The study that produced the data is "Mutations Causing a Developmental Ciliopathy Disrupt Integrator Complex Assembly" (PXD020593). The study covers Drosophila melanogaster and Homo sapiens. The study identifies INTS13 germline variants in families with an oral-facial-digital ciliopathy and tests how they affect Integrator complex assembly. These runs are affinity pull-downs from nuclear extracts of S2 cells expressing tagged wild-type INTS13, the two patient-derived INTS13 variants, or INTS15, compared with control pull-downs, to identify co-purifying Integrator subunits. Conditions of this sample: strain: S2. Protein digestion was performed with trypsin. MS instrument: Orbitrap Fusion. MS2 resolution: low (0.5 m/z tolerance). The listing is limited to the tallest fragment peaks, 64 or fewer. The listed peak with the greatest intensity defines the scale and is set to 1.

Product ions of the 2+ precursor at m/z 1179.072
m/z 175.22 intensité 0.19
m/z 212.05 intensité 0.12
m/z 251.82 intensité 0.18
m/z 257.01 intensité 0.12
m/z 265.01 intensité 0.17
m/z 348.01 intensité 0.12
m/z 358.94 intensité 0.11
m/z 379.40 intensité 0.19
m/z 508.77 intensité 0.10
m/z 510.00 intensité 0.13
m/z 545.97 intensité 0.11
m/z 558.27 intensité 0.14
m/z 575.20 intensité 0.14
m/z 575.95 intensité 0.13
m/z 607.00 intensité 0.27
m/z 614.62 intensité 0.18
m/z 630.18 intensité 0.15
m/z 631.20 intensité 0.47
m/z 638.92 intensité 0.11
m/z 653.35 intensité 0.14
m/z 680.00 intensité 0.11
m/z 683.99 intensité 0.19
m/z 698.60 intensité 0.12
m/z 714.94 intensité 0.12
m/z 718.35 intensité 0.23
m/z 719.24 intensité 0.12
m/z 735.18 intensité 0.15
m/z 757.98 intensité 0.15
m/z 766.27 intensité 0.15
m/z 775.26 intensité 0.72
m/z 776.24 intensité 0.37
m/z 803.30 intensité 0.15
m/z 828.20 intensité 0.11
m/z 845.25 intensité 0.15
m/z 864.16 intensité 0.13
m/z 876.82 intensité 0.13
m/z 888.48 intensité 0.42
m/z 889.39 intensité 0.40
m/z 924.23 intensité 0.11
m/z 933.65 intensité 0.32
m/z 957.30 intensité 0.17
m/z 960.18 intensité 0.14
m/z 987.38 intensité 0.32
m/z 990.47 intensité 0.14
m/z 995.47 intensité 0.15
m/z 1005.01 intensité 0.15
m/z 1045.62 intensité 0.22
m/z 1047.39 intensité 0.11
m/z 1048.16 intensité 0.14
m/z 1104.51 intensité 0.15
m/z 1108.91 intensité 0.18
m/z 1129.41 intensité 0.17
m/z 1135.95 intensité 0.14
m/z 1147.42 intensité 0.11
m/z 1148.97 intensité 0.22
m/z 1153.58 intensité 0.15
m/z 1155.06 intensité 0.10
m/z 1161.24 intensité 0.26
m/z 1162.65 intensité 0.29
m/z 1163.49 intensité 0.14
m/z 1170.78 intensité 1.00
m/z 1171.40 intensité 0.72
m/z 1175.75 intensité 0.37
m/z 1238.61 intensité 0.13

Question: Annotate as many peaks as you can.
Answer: {"y1 +R": 175.22, "y6": 631.20, "y7 +S": 718.35, "y8 +G": 775.26, "y9 +I": 888.48, "y10 +V": 987.38, "y12 +NH": 1238.61, "y13^2 +Q": 683.99, "b2 +TY": 265.01, "b5 +NNN": 607.00, "b6 +Q": 735.18, "b7-18": 845.25, "precursor-17^2": 1170.78, "y7 isotope": 719.24, "y8 isotope": 776.24}

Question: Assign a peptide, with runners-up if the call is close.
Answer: TYNNNQQQQNHVIGSGLNATR (99%)

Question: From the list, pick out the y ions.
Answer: y1, y6, y7, y8, y9, y10, y12 and y13.

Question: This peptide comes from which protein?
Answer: Paired amphipathic helix protein Sin3a (Sin3A, A0A0B4K765, Drosophila melanogaster), residues 728 to 748.

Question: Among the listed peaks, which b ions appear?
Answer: b2, b5 and b6.